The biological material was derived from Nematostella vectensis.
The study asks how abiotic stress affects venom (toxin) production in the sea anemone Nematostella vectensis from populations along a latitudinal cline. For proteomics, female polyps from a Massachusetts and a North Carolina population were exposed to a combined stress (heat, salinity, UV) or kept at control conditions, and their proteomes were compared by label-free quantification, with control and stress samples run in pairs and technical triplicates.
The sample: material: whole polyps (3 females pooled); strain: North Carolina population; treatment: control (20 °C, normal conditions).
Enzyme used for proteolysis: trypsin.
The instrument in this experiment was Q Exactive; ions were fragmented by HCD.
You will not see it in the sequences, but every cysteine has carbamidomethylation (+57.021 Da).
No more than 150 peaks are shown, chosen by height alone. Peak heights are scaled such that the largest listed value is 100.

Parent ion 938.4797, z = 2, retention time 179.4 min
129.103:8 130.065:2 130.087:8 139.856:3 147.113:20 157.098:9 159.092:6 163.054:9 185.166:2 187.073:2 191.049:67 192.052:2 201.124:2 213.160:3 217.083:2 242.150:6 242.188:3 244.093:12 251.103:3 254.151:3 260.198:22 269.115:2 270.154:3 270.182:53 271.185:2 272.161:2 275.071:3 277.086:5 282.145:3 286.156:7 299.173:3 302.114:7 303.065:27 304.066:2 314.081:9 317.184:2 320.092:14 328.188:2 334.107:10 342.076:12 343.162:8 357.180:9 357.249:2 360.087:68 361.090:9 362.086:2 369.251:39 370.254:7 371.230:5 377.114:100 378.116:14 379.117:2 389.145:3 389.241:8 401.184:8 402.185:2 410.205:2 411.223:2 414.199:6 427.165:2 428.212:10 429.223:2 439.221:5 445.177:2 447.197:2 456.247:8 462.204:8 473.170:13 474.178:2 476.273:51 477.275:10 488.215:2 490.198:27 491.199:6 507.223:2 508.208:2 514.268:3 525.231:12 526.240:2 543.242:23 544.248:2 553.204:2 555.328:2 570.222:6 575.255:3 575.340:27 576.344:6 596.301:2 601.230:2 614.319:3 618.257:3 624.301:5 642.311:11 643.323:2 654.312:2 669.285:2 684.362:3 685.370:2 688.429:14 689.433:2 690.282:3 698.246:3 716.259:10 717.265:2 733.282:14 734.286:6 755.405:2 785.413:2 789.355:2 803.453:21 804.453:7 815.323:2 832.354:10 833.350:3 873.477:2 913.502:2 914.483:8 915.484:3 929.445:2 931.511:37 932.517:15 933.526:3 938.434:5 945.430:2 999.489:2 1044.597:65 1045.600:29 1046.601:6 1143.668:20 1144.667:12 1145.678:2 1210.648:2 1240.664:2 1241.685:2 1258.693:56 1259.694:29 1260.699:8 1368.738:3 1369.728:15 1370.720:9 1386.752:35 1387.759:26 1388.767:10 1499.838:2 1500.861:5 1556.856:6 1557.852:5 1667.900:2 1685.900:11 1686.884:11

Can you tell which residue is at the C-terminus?
Lysine, i.e. K.

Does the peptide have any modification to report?
Yes, this peptide carries carbamylation on the N-terminus and oxidation on M1.

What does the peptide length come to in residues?
16 residues in total.

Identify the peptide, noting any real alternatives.
[Carbamyl]-M[Oxidation]EGLQDVIQDIVSEIK
Match probability: 0.90
Close rivals: n/a

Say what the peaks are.
147.113 [y1], 260.198 [y2], 389.241 [y3], 476.273 [y4], 575.340 [y5], 688.429 [y6], 803.453 [y7], 931.511 [y8], 1044.597 [y9], 1143.668 [y10], 1258.693 [y11], 1386.752 [y12], 1499.838 [y13], 1556.856 [y14], 1685.900 [y15], 191.049 [b1], 320.092 [b2], 377.114 [b3], 490.198 [b4], 618.257 [b5], 733.282 [b6], 832.354 [b7], 945.430 [b8], 129.103 [y1-H2O], 130.087 [y1-NH3], 242.188 [y2-H2O], 371.230 [y3-H2O], 913.502 [y8-H2O], 914.483 [y8-NH3], 1368.738 [y12-H2O], 1369.728 [y12-NH3], 1667.900 [y15-H2O], 601.230 [b5-NH3], 669.285 [b6-CH4SO], 716.259 [b6-NH3], 815.323 [b7-NH3], 163.054 [a1], 462.204 [a4], 185.166 [internal VI-CO], 187.073 [internal EG], 213.160 [internal VI], 217.083 [internal SE], 242.150 [internal LQ], 244.093 [internal QD], 299.173 [internal GLQ], 328.188 [internal DVI], 343.162 [internal QDV], 357.180 [internal LQD], 414.199 [internal GLQD], 428.212 [internal EGLQ], 456.247 [internal LQDV], 192.052 [b1 iso1], 378.116 [b3 iso1], 379.117 [b3 iso2], 477.275 [y4 iso1], 491.199 [b4 iso1], 576.344 [y5 iso1], 689.433 [y6 iso1], 717.265 [b6-NH3 iso1], 734.286 [b6 iso1], 804.453 [y7 iso1], 833.350 [b7 iso1], 915.484 [y8-NH3 iso1], 932.517 [y8 iso1], 933.526 [y8 iso2], 1045.600 [y9 iso1], 1046.601 [y9 iso2], 1144.667 [y10 iso1], 1145.678 [y10 iso2], 1259.694 [y11 iso1], 1260.699 [y11 iso2], 1370.720 [y12-NH3 iso1], 1387.759 [y12 iso1], 1388.767 [y12 iso2], 1557.852 [y14 iso1]

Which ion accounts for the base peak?
The ion observed at m/z 377.114 is b3. It represents the first 3 residues (MEG), charge 1+.

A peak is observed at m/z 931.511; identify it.
m/z 931.511, ion y8, the last 8 residues (QDIVSEIK), charge 1+.

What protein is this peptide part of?
Vitellogenin (NEMVEDRAFT_v1g205229, A7S177), residues 768 to 783.

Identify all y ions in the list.
y1, y2, y3, y4, y5, y6, y7, y8, y9, y10, y11, y12, y13, y14 and y15.